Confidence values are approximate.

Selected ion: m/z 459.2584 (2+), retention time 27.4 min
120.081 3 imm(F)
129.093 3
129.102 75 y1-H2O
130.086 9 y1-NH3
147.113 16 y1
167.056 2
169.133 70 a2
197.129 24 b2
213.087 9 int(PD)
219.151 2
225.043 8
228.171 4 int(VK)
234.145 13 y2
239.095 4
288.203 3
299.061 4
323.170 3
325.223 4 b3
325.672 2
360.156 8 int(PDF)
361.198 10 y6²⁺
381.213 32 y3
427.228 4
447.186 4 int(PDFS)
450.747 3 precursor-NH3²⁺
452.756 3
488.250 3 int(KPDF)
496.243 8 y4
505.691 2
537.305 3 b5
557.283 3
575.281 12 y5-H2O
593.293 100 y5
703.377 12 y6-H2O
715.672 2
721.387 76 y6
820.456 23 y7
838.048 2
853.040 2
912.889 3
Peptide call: PVKPDFSK
Confidence: confident, 99%
Modified residues: none
Elemental formula: C43H68N10O12
Monoisotopic mass: 916.5018 Da
Precursor mass error: +0.5 ppm
Cleavages seen: 7 of 7
Precursor neutral mass: 916.502 Da
Order not shown by the fragments: none

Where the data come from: This one is from Homo sapiens. Fragmentation type: HCD.